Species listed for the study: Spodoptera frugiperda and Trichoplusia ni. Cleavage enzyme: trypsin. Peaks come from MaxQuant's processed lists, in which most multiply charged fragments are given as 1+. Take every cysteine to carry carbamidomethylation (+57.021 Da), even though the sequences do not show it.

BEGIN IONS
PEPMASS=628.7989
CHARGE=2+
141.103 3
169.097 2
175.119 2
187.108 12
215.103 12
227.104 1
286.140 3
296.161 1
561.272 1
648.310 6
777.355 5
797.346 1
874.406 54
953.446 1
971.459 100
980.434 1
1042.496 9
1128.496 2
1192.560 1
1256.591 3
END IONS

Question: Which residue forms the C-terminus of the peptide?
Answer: R (arginine).

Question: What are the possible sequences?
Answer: DVAPPESAWER
Reliability: confident

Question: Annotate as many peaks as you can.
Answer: [(971.459, "y8"), (874.406, "y7"), (215.103, "b2"), (187.108, "a2"), (1042.496, "y9"), (648.310, "y5"), (777.355, "y6"), (1256.591, "p"), (141.103, "AP-CO internal"), (286.140, "b3"), (169.097, "AP internal"), (175.119, "y1"), (227.104, "PE internal")]

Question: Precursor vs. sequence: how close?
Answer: By calculation the m/z is 628.7989, which means an error of -0.1 ppm.

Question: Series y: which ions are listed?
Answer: y1, y5, y6, y7, y8 and y9.

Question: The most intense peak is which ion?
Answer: The annotation at m/z 971.459 is y8, which stands for the last 8 residues (PPESAWER), charge 1+.